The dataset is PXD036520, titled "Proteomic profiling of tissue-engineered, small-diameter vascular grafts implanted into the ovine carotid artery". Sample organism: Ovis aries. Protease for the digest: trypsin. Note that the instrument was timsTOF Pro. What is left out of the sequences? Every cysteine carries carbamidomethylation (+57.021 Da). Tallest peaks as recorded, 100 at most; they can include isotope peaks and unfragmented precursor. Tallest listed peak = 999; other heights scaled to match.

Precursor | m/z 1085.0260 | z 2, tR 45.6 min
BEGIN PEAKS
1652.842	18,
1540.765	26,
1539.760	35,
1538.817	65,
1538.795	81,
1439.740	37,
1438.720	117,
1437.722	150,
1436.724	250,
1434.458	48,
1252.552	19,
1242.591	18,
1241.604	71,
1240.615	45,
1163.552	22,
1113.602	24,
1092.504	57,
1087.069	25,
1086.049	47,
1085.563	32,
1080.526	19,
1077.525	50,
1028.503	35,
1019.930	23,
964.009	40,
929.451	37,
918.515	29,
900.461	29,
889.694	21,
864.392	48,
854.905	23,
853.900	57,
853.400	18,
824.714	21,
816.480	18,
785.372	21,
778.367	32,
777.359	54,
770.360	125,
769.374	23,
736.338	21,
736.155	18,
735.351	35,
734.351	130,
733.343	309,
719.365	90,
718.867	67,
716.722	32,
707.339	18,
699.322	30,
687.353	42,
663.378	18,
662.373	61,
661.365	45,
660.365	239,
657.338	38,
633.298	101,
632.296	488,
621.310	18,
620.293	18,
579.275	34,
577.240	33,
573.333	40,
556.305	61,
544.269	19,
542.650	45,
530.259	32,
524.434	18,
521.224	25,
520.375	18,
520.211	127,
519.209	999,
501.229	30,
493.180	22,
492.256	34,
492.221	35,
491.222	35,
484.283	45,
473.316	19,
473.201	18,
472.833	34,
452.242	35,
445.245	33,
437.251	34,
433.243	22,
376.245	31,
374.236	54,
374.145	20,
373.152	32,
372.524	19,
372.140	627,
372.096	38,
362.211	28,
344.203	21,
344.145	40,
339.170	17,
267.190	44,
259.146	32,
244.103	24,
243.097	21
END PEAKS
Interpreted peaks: y3 374.24 | y5 573.33 | y6 660.37 | y10 1077.53 | y11 1240.62 | y13 1436.72 | y13++ 718.87 | y14++ 769.37 | y18++ 1028.50 | b2 243.10 | b3 372.14 | b4 519.21 | b5 632.30 | b6 733.34 | b8 929.45 | b9 1092.50 | b10 1252.55 | y4-H2O 484.28 | y5-NH3 556.31 | y9-NH3 900.46 | y10-H2O++ 530.26 | a3 344.15 | b4 isotope 520.21 | b5 isotope 633.30 | y6 isotope 661.37 | y13++ isotope 719.37 | b6 isotope 734.35 | b6 2nd isotope 735.35 | y13 isotope 1437.72 | y13 2nd isotope 1438.72
Rank 1: [Acetyl]-AEEFITPVYCTGVSAQVQK (0.99)
Formula: C96H149N23O32S | Intensity explained: 66% | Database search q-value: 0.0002